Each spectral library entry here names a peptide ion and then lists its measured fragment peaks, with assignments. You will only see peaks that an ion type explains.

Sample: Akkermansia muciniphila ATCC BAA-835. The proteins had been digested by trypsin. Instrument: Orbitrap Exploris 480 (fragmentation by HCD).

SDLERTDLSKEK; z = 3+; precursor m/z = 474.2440
609.8378 100.0 "y10^2"
667.3513 52.3 "y11^2"
553.2957 42.2 "y9^2"
129.1021 33.7 "y1-H2O"
175.0712 31.0 "a2"
203.0663 27.6 "b2"
491.2808 15.7 "y4"
258.1447 14.4 "y2-H2O"
147.1130 13.8 "y1"
600.8346 12.7 "y10-H2O^2"
276.1551 12.1 "y2"
817.3752 12.0 "b7"
604.3666 11.4 "y5"
488.7753 11.4 "y8^2"
544.2864 9.8 "y9-H2O^2"
130.0863 8.7 "y1-NH3"
406.8954 7.3 "y10^3"
930.4509 6.7 "b8"
404.2495 6.0 "y3"
502.2289 5.3 "internal ERTD"
Certainty: fairly high, 90%

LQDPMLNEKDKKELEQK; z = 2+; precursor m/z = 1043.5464
865.4639 100.0 "y14^2"
1035.0413 33.1 "parent-NH3^2"
923.4750 21.7 "y15^2+i"
922.9776 16.7 "y15^2"
856.9543 16.1 "y14-NH3^2"
902.5316 14.2 "y7"
1034.5516 13.8 "parent-H2O^2"
275.1714 11.6 "y2"
1388.7357 11.2 "y11"
517.2984 10.4 "y4"
357.1761 10.1 "b3"
856.4573 9.4 "y14-H2O^2"
646.3401 7.9 "y5"
1184.5717 7.8 "b10"
774.4366 7.7 "y6"
404.2140 7.2 "y3"
1017.5560 7.1 "y8"
258.1439 7.0 "y2-NH3"
698.3563 6.9 "b6"
242.1501 6.8 "b2"
906.4700 6.8 "b15^2"
585.2690 6.7 "b5"
1145.6576 6.7 "y9"
Certainty: high, 99%

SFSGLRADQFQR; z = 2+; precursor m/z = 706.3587
834.4114 100.0 "b8"
578.3051 96.6 "y4"
207.1129 53.0 "a2"
175.1190 49.3 "y1"
697.8469 48.6 "parent-NH3^2"
697.3494 36.6 "parent-H2O^2"
1160.5808 32.0 "y10-NH3"
764.3691 27.3 "y6"
1237.5974 26.3 "b11"
962.4710 21.6 "b9"
903.4426 20.9 "y7-NH3"
235.1077 20.7 "b2"
1109.5359 20.7 "b10"
1073.5486 18.6 "y9-NH3"
120.0808 15.2 "immonium F"
1209.6012 12.2 "a11"
693.3333 11.9 "y5"
648.3467 11.1 "b6"
580.7947 11.0 "y10-NH3^2"
286.1506 8.9 "y2-NH3"
Certainty: high, 99%